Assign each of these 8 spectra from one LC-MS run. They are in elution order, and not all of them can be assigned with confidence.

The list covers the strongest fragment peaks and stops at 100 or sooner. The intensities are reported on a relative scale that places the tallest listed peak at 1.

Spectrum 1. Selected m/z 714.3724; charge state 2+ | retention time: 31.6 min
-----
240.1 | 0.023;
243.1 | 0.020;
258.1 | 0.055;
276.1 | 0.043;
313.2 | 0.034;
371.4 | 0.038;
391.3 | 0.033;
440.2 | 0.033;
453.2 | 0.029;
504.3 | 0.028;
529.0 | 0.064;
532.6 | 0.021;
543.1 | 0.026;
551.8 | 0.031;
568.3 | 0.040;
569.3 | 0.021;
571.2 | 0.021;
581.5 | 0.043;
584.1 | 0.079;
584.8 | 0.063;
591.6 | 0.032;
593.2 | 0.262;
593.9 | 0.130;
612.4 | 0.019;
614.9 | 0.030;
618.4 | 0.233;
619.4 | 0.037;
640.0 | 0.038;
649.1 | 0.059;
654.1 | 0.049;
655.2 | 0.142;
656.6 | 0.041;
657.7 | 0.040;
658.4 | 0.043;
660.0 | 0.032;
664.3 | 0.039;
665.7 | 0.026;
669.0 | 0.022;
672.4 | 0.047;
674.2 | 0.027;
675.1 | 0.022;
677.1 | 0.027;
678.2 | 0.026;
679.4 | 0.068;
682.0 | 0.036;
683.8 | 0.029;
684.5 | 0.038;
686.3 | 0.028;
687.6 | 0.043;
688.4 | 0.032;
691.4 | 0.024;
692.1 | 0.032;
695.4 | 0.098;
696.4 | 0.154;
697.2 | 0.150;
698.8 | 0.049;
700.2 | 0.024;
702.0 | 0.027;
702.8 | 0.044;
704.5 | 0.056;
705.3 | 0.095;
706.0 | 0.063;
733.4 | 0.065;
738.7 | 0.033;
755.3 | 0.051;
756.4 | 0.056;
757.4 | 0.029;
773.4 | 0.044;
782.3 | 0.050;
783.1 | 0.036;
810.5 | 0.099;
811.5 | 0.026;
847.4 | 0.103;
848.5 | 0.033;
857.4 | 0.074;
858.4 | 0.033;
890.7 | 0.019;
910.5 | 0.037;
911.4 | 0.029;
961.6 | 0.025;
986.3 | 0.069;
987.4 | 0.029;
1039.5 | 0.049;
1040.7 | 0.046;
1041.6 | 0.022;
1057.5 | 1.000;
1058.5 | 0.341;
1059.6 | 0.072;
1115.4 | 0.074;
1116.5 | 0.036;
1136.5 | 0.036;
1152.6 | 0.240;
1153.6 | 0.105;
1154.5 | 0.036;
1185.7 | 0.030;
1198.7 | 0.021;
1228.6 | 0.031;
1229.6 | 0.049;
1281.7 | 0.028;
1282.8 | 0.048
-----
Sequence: IEKPINN[+0.9840]NLDEK (90%); or IEKPIN[+0.9840]NNLDEK (5%)
Elemental formula: C61H102N16O23; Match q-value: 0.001; Residues the ladder does not order: I1-E2, P4-I5
Labelled peaks (best match): b2 at 243.1, y2-H2O at 258.1, y2 at 276.1, y3 at 391.3, y4 at 504.3, b5 at 581.5, y10²⁺ at 593.2, y5 at 618.4, y5 M+1 at 619.4, b6 at 695.4, prec-H2O²⁺ at 705.3, y6 at 733.4, b7 at 810.5, b7 M+1 at 811.5, y7 at 847.4, y7 M+1 at 848.5, y9-H2O at 1039.5, y9 at 1057.5, y9 M+1 at 1058.5, b10 at 1152.6, b10 M+1 at 1153.6, y10 at 1185.7, b11 at 1281.7

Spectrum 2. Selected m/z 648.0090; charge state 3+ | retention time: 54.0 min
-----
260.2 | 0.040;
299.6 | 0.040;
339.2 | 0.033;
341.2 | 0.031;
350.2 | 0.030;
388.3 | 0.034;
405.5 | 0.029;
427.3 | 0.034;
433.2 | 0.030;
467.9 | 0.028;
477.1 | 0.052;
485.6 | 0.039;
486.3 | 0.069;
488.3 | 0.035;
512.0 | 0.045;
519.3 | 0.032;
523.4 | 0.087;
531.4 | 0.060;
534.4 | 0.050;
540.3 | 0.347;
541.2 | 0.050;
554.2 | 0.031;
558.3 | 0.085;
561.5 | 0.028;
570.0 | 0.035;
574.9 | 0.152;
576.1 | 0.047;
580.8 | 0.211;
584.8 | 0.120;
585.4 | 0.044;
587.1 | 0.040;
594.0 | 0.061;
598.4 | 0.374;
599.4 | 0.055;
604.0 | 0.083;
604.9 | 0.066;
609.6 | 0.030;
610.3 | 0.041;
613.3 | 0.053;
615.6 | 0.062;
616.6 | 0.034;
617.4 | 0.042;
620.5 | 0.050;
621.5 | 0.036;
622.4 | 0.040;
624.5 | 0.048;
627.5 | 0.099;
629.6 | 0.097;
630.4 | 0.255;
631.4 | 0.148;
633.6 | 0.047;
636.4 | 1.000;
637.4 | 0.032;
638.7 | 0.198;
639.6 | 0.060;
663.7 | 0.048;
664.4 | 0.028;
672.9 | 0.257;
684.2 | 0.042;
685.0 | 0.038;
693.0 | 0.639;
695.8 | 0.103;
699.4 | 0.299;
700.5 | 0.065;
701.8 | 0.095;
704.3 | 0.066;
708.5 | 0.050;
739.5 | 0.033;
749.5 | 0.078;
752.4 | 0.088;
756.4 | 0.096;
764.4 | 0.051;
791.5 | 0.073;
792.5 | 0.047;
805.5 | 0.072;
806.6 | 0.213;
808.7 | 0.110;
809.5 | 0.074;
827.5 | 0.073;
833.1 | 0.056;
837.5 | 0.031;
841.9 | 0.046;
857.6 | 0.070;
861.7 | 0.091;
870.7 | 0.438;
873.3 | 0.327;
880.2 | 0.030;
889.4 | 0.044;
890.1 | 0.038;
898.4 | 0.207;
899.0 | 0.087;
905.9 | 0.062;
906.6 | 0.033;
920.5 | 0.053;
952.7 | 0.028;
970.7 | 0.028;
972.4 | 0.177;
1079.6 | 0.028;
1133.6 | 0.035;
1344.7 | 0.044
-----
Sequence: IAQNLSETDE[+14.0157]QTPLQIK (90%)
Elemental formula: C83H140N22O31; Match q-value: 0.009; Residues the ladder does not order: I1-N4, T8-D9, P13-L14
Labelled peaks: y2 at 260.2, y3 at 388.3, b4 at 427.3, b5-NH3 at 523.4, b5 at 540.3, b5 M+1 at 541.2, b10²⁺ at 558.3, y10-H2O²⁺ at 584.8, y10²⁺ at 594.0, y5 at 598.4, y5 M+1 at 599.4, b6 at 627.5, b12²⁺ at 672.9, y12-H2O²⁺ at 693.0, y6 at 699.4, y6 M+1 at 700.5, y12²⁺ at 701.8, b7 at 756.4, y14-H2O²⁺ at 806.6, y7 at 827.5, b15²⁺ at 841.9, y15-H2O²⁺ at 870.7, b16²⁺ at 898.4, b9 at 972.4, b12 at 1344.7

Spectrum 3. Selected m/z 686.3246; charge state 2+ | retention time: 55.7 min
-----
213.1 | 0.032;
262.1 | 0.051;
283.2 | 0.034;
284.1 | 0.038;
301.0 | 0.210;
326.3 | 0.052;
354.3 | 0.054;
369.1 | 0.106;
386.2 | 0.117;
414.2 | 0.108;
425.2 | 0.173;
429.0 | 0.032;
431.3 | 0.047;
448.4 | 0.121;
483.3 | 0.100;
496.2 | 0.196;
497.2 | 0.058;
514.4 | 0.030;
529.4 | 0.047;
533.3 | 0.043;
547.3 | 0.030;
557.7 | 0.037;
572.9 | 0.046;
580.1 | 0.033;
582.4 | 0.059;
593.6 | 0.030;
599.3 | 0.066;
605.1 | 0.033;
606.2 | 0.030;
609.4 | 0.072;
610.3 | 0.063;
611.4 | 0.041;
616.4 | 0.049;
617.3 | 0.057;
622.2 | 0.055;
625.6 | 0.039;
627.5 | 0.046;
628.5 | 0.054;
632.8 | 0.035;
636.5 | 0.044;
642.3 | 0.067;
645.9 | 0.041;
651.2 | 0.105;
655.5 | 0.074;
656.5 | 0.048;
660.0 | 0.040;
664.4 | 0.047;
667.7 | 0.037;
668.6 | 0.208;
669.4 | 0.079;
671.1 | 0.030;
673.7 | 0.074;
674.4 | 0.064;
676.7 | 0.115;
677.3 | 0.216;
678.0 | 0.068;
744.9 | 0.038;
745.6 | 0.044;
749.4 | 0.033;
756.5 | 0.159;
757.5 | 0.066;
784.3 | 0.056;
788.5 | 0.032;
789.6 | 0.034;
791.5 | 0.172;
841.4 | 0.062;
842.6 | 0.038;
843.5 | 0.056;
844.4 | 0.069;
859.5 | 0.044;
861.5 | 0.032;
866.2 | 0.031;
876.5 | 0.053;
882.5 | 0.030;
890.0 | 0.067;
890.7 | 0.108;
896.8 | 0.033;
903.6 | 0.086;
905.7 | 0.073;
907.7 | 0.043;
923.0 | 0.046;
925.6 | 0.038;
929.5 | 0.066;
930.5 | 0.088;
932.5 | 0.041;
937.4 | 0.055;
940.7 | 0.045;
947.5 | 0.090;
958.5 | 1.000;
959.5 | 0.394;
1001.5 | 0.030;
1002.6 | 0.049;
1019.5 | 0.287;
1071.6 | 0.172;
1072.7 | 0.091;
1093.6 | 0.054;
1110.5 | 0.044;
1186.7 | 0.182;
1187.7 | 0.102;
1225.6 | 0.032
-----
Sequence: ANDLN[+0.9840]SFLAYDK (99%)
Elemental formula: C61H90N14O22; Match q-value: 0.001; Residues the ladder does not order: A1-N2
Labelled peaks: y2 at 262.1, b3-H2O at 283.2, b3-NH3 at 284.1, b3 at 301.0, a4 at 386.2, b4 at 414.2, y3 at 425.2, y4 at 496.2, y4 M+1 at 497.2, b5 at 529.4, b6-NH3 at 599.3, y5 at 609.4, b6 at 616.4, prec-H2O²⁺ at 677.3, y6 at 756.5, y6 M+1 at 757.5, y7 at 843.5, b8-NH3 at 859.5, b8 at 876.5, b9 at 947.5, y8 at 958.5, y8 M+1 at 959.5, y9 at 1071.6, y9 M+1 at 1072.7, b10 at 1110.5, y10 at 1186.7, y10 M+1 at 1187.7, b11 at 1225.6

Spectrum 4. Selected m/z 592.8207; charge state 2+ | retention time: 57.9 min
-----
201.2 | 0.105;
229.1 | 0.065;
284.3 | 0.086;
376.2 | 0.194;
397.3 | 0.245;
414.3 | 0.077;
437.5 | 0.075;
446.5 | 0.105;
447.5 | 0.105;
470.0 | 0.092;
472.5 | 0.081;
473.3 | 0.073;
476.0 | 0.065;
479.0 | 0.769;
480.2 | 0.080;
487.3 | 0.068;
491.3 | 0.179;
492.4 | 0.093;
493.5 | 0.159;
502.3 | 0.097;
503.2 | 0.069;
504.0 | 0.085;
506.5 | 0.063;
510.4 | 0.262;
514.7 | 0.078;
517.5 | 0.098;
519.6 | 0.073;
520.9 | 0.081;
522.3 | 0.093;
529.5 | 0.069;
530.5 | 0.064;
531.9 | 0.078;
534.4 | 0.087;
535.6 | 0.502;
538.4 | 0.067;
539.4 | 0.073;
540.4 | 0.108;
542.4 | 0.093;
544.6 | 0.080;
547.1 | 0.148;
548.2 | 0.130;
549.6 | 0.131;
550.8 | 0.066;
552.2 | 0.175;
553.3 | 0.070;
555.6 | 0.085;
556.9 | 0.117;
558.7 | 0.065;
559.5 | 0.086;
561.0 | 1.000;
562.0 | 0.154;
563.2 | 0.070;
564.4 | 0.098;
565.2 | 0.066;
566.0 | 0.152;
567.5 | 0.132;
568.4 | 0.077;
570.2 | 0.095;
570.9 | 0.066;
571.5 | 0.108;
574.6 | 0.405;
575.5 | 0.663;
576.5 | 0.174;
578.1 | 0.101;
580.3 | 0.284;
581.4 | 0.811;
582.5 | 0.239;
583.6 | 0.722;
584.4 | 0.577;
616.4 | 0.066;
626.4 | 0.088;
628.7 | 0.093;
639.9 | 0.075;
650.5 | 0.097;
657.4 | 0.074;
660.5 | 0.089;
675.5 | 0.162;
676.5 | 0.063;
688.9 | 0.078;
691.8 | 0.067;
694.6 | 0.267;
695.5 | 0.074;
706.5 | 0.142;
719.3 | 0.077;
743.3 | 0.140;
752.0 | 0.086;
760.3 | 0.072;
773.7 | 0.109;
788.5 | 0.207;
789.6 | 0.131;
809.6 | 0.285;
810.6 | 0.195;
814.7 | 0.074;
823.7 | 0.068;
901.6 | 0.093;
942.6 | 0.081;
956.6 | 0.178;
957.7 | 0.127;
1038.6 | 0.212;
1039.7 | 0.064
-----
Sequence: N[+0.9840]LM[+15.9949]DLAIIHK (98%)
Elemental formula: C52H89N13O16S; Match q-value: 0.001; Residues the ladder does not order: none
Labelled peaks: a2 at 201.2, b2 at 229.1, y2 at 284.3, b3 at 376.2, y3 at 397.3, b4-H2O at 473.3, y8²⁺ at 479.0, b4 at 491.3, y4 at 510.4, y9²⁺ at 535.6, y5 at 581.4, y5 M+1 at 582.5, prec-H2O²⁺ at 583.6, b6-H2O at 657.4, b6 at 675.5, b6 M+1 at 676.5, y6 at 694.6, y6 M+1 at 695.5, b7 at 788.5, b7 M+1 at 789.6, y7 at 809.6, b8 at 901.6, y8 at 956.6, y8 M+1 at 957.7, b9 at 1038.6, b9 M+1 at 1039.7

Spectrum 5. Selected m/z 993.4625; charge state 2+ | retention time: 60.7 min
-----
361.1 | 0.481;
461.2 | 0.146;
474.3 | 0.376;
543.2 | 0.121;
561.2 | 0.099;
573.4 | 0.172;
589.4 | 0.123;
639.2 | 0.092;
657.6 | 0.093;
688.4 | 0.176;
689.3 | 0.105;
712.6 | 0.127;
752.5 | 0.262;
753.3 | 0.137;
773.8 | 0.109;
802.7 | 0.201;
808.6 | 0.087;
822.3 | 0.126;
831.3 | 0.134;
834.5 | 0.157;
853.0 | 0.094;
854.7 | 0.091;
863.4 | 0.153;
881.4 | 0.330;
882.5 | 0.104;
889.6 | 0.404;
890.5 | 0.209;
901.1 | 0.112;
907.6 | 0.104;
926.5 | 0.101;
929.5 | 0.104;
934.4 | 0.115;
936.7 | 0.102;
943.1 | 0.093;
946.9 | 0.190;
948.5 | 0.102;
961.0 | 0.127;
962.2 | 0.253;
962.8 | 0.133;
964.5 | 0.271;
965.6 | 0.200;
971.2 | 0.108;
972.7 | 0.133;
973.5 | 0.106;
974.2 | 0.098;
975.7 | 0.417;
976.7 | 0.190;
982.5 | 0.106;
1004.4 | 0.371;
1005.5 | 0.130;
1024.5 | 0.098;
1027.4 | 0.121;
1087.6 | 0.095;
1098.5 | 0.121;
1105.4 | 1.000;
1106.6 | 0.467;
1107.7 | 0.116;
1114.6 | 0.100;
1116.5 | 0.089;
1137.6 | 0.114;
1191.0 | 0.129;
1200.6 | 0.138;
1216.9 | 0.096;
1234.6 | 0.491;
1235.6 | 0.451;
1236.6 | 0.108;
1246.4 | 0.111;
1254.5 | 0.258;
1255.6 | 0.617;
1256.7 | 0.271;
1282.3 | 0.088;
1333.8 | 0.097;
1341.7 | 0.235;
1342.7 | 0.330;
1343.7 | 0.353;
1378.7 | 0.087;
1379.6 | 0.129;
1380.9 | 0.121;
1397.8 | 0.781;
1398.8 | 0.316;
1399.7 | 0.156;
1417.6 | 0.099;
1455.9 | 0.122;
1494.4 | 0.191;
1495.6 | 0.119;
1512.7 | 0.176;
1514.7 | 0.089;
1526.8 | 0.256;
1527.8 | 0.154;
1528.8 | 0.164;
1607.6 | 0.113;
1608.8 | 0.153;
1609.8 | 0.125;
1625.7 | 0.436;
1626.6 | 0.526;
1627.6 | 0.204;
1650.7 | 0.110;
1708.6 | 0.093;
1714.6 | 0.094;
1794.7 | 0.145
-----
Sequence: GAW[+31.9898]LEYETDSNDVISVR (85%); or another sequence or form (15%)
Elemental formula: C85H128N22O33; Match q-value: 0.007; Taxon: Clostridioides difficile; Residues the ladder does not order: G1-A2, W3-L4, S15-R17
Labelled peaks: y3 at 361.1, y4 at 474.3, a5 at 561.2, y5 at 573.4, b5 at 589.4, y6 at 688.4, b6 at 752.5, b6 M+1 at 753.3, y7 at 802.7, b7-H2O at 863.4, b7 at 881.4, b7 M+1 at 882.5, y8 at 889.6, y8 M+1 at 890.5, y15²⁺ at 929.5, b8-H2O at 964.5, b8-H2O M+1 at 965.6, b8 at 982.5, y9 at 1004.4, y9 M+1 at 1005.5, y10 at 1105.4, y10 M+1 at 1106.6, y11 at 1234.6, y11 M+1 at 1235.6, y12-H2O at 1379.6, y12 at 1397.8, y12 M+1 at 1398.8, b13 at 1512.7, y13 at 1526.8, y13 M+1 at 1527.8, b14-H2O at 1607.6, b14 at 1625.7, b14 M+1 at 1626.6, b16-NH3 at 1794.7

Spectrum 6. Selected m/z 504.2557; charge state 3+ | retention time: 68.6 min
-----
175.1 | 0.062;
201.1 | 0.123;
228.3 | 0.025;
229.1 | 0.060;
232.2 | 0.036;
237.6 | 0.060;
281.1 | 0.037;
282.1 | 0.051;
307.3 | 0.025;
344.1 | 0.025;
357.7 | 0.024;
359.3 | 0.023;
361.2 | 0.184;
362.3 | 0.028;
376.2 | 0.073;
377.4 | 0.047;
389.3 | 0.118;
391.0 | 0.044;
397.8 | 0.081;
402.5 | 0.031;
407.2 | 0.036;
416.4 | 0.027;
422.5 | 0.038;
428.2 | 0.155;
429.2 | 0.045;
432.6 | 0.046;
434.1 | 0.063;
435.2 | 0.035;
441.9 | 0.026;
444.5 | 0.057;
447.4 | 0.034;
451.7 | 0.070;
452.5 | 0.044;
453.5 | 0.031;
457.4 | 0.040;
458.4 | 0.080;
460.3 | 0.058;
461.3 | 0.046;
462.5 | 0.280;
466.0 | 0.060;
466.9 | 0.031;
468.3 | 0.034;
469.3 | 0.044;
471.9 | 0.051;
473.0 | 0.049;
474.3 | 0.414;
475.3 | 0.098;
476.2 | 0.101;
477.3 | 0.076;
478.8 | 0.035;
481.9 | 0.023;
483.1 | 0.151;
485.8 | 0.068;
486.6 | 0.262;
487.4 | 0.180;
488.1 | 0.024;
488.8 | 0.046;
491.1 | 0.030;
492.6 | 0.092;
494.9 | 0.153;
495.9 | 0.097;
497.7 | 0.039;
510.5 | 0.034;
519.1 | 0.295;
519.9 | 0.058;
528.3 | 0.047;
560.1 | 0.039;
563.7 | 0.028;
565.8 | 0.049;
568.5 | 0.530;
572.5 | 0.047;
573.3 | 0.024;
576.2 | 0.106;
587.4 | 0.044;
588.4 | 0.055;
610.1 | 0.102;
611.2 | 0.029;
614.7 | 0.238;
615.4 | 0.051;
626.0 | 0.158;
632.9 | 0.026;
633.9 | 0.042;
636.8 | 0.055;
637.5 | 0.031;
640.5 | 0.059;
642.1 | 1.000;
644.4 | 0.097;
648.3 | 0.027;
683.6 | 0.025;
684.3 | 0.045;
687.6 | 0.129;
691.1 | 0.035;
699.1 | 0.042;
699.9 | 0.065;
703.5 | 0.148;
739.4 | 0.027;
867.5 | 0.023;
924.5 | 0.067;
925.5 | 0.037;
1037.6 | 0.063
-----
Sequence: DLM[+15.9949]VLEQGIIEGR and a sodium ion in place of a proton (+21.982 Da), position not fixed by the fragments (90%)
Labelled peaks: y1 at 175.1, a2 at 201.1, b2 at 229.1, y2 at 232.2, y3 at 361.2, y3 M+1 at 362.3, b3 at 376.2, y8²⁺ at 462.5, y4 at 474.3, y9²⁺ at 519.1, y10²⁺ at 568.5, b10²⁺ at 576.2, y5 at 587.4, b5 at 588.4, y11²⁺ at 642.1, y6 at 644.4, b6 at 739.4, b7 at 867.5, b8 at 924.5, b8 M+1 at 925.5, b9 at 1037.6

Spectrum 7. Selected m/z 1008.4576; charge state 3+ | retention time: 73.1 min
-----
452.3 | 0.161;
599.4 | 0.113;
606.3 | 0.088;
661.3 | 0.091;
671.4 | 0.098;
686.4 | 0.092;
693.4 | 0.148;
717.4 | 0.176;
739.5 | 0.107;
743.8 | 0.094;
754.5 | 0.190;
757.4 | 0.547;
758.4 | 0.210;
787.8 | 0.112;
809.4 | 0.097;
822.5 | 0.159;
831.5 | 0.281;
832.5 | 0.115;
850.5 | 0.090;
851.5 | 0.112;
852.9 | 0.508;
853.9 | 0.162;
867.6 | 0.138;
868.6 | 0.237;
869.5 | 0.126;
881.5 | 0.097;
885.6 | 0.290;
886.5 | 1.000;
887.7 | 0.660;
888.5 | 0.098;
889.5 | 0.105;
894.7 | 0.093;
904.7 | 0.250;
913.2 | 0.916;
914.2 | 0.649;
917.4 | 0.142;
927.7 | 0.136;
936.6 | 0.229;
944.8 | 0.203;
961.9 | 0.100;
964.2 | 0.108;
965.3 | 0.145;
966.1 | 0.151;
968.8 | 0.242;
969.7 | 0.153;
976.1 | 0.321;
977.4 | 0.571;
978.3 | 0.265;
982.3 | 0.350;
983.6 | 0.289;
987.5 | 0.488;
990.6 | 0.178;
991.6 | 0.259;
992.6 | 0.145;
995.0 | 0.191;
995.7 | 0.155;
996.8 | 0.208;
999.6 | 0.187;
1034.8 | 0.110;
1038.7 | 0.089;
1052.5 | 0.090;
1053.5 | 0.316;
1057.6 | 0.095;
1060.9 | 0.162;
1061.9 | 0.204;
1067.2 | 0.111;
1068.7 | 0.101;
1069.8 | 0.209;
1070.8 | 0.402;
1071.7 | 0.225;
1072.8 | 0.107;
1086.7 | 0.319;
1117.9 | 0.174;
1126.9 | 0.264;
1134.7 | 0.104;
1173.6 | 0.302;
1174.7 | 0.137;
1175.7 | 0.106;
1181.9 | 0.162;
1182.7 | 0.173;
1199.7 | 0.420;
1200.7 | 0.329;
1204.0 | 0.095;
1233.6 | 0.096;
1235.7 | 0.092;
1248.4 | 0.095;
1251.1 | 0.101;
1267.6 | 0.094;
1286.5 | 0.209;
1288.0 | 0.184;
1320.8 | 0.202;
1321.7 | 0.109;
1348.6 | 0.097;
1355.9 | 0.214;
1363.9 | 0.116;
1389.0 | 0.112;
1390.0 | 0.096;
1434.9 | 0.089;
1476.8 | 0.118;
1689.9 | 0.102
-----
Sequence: ISITNDQLDAQYNNLM[+15.9949]SSIESAM[+31.9898]GMTK (50%); or ISITNDQLDAQYNNLM[+15.9949]SSIESAMGM[+31.9898]TK (40%); or another sequence or form (10%)
Labelled peaks (best match): y5 at 599.4, y13²⁺ at 717.4, b7-H2O at 754.5, y7 at 757.4, y7 M+1 at 758.4, y15²⁺ at 831.5, b15²⁺ at 852.9, b8-H2O at 867.6, b8-NH3 or y8-H2O at 868.6, b8 at 885.6, y8 at 886.5, y8 M+1 at 887.7, y16²⁺ at 913.2, y17²⁺ at 977.4, y9 at 999.6, b19²⁺ at 1069.8, y10 at 1086.7, y20²⁺ at 1126.9, y11 at 1173.6, y11 M+1 at 1174.7, b11-NH3 at 1182.7, b11 at 1199.7, b11 M+1 at 1200.7, y22²⁺ at 1248.4, y12 at 1320.8, y12 M+1 at 1321.7, y24²⁺ at 1355.9, b25²⁺ at 1389.0, b13 at 1476.8

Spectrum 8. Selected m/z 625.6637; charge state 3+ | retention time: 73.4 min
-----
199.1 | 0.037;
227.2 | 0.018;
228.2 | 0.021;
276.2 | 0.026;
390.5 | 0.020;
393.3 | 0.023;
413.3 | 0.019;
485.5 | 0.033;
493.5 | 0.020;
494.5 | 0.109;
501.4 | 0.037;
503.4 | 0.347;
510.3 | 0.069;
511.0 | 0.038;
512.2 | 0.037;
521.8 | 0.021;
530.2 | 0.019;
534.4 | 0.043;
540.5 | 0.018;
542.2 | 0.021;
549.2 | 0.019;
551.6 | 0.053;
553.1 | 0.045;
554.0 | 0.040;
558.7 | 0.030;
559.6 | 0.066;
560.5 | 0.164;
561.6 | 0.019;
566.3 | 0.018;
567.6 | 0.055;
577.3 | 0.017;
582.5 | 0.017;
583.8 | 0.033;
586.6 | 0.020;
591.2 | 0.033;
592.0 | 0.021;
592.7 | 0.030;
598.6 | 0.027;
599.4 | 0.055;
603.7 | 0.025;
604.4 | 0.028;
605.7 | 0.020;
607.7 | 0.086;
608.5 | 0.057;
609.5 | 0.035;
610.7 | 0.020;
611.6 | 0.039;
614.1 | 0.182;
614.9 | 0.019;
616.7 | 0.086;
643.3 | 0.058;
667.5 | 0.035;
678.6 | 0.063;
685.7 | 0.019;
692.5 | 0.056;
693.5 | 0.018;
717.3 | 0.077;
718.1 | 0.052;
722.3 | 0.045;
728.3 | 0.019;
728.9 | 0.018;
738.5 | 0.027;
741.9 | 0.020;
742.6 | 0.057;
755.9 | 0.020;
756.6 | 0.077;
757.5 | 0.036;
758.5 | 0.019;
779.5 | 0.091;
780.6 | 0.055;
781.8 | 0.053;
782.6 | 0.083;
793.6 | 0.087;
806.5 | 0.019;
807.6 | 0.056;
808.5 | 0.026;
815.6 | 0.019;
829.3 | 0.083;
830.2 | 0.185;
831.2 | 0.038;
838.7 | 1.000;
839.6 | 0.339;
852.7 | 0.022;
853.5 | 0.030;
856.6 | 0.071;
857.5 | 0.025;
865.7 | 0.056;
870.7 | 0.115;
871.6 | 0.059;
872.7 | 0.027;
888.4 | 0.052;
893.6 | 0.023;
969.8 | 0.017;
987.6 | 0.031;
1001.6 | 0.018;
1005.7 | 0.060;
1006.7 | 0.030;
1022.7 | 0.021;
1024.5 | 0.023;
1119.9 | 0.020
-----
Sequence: ISAE[+14.0157]DIINPETGEVFVK (30%); or another sequence or form (70%)
Labelled peaks: y3 at 393.3, y9-H2O²⁺ at 494.5, y9²⁺ at 503.4, y10²⁺ at 560.5, y11²⁺ at 616.7, b6 at 643.3, y6 at 678.6, b7 at 756.6, b7 M+1 at 757.5, y7 at 779.5, y7 M+1 at 780.6, y14-H2O²⁺ at 793.6, y15-H2O²⁺ at 829.3, b8 at 870.7, b8 M+1 at 871.6, y9 at 1005.7, y9 M+1 at 1006.7

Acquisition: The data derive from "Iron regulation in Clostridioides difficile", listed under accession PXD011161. The sample analysed here came from Clostridioides difficile 050-P50-2011. Sample details: material: cells (cytoplasmic proteome); genotype: wild type; treatment: high iron; dose: 15 µM iron; time: exponential growth phase; medium: Clostridium difficile minimal medium (CDMM). The sample was digested using trypsin. Instrument: LTQ Orbitrap Elite (fragmentation by CID). Low-resolution MS/MS; allow 0.5 m/z on fragment masses.